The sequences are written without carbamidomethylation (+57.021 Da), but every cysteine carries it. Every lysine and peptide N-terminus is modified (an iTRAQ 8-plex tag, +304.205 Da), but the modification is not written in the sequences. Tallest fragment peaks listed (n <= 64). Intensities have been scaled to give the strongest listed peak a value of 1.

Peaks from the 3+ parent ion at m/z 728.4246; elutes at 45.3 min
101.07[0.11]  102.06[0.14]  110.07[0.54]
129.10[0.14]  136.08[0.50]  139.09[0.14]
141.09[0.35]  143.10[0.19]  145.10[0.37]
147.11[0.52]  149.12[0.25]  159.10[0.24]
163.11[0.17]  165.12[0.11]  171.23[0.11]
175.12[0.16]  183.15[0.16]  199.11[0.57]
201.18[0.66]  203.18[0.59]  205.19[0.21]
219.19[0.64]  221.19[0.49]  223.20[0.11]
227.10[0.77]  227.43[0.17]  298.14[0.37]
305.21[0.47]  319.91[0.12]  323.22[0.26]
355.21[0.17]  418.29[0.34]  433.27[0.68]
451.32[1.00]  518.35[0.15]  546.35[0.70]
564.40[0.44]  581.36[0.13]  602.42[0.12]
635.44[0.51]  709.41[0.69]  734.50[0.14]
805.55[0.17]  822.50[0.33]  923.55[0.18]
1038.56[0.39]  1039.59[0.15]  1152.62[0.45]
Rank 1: QIYLTDNPEAVAIK
Confidence in the match: confident, 99%
Modified residues: only the fixed ones
Calculated mass: 2182.2459 Da
Explained intensity: 44%
From protein: DCC-interacting protein 13-beta (APPL2, A0A8C2NK09)
Residues: 400-413
Observed mass: 2182.252 Da
Residues the ladder does not order: P8-E9
Fragment assignments:
ion	m/z
y1	451.32
b2	546.35
b3	709.41
b1	433.27
y3	635.44
immonium Y	136.08
tag ion	305.21
b7	1152.62
y2	564.40
b6	1038.56
int(PEA)	298.14
b4	822.50
b5	923.55
y5	805.55
immonium E	102.06
y4	734.50
immonium Q	101.07

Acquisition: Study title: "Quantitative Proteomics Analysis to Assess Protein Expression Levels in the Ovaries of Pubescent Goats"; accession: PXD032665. Organism of origin: Capra hircus. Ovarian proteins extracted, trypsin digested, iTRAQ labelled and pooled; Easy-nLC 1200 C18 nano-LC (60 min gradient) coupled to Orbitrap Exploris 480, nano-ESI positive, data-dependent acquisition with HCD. Recorded for this sample: strain: Anhui white goat; material: ovary; itraq mix: prepubertal and pubertal ovaries. Enzymatic digestion was performed using trypsin.